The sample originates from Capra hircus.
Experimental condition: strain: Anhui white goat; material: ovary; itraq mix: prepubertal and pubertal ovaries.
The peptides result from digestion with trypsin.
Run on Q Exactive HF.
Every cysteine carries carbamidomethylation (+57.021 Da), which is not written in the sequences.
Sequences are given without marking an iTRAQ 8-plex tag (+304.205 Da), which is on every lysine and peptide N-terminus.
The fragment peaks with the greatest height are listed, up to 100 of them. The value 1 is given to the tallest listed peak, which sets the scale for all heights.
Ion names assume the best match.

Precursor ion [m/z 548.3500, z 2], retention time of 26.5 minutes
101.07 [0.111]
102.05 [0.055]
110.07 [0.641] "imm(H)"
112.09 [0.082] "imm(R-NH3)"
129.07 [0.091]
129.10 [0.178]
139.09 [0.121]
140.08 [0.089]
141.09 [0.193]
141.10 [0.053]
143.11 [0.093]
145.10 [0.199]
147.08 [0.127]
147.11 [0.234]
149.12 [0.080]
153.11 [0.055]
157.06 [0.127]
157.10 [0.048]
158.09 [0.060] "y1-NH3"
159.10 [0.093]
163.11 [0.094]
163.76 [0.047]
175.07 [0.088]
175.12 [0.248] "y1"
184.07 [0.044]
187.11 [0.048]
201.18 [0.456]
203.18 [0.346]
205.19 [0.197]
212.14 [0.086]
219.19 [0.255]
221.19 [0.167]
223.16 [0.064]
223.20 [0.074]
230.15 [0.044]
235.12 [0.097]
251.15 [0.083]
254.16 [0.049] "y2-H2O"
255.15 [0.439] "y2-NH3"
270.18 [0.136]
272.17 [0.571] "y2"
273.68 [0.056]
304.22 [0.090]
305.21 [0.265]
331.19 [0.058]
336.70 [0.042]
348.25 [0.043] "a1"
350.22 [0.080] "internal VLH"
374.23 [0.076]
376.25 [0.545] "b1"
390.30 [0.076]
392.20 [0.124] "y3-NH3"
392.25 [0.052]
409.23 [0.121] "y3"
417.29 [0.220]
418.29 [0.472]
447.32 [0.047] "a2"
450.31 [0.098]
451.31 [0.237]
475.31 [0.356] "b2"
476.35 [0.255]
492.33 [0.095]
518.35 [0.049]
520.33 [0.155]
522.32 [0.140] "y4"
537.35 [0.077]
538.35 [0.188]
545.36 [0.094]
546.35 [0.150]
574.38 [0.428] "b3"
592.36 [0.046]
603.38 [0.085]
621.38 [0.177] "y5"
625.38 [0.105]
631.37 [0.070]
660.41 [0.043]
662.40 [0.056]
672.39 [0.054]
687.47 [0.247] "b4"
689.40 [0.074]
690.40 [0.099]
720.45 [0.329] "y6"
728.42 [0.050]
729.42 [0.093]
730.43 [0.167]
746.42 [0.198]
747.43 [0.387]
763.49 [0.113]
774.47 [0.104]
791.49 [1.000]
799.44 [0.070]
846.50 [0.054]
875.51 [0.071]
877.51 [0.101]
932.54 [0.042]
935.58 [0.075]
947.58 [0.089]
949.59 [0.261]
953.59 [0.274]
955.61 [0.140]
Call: AVVLHPR - firm, 99%
Formula: C43[13C]7H86N15[15N]O11 | Calculated monoisotopic mass: 1094.6867 Da | Share of listed intensity explained: 30% | Bonds covered: 6 of 6 | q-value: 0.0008 | Precursor neutral mass: 1094.685 Da | Order not fixed by the main ion series: none
Probable co-eluting peptide: LQGSGVSSSSK (3+, m/z 548.98): 451.31: y1; 538.35: y2; 546.35: b2; 603.38: b3; 625.38: y3; 690.40: b4; 747.43: b5; 799.44: y5; 846.50: b6